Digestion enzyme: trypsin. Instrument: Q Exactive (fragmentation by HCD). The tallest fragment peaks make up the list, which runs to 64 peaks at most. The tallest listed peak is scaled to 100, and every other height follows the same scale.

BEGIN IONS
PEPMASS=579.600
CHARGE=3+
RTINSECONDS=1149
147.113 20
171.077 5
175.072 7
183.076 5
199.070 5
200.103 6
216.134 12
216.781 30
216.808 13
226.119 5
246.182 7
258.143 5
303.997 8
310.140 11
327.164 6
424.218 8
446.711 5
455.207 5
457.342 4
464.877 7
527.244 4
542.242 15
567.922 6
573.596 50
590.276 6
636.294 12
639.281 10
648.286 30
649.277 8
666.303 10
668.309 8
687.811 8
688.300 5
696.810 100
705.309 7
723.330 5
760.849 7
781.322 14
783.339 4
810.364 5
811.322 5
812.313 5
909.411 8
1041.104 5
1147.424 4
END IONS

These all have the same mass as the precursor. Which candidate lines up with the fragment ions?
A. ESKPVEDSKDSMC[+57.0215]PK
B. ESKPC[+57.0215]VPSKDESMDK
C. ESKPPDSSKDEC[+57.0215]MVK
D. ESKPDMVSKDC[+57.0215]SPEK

The answer is C. Matched b and y ions stand at 4 for A, 4 for B, 10 for C and 6 for D.

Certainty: 0.99
Identified fragments:
  147.113 y1
  175.072 internal-SS
  199.070 b2-H2O
  216.134 internal-SK
  246.182 y2
  310.140 internal-PPD
  327.164 b3-H2O
  424.218 b4-H2O
  455.207 y7^2+
  464.877 y12^3+
  527.244 b10-H2O^2+
  542.242 y9^2+
  573.596 parent-H2O^3+
  636.294 b6-H2O
  639.281 y11-H2O^2+
  648.286 y11^2+
  649.277 y5-NH3
  666.303 y5
  687.811 y12-H2O^2+
  688.300 y12-NH3^2+
  696.810 y12^2+
  723.330 b7-H2O
  760.849 y13^2+
  781.322 y6
  810.364 b8-H2O
  909.411 y7